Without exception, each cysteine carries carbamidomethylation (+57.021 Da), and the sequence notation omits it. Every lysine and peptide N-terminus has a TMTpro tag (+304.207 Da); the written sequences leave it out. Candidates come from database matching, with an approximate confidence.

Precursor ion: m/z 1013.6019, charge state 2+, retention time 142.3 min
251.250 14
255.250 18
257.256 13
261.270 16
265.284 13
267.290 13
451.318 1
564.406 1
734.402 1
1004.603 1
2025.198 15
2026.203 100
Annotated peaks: 2026.20 is precursor | 564.41 is y2 | 451.32 is y1 | 1004.60 is precursor-H2O 2+ | 734.40 is b5
Candidate peptides:
- SGGLDSSLVAASLLK (confidence 60%)
Neutral mass: 2025.189 Da

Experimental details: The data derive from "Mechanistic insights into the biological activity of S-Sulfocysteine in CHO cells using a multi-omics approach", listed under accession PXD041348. Derived from Cricetulus griseus. Conditions of this sample: run type: fraction series; strain: CHO-K1 GS; material: cells; extract: tryptic peptides, high pH reversed-phase fraction; fraction: fraction 4. The sample was digested using trypsin. Spectrometer: timsTOF Pro.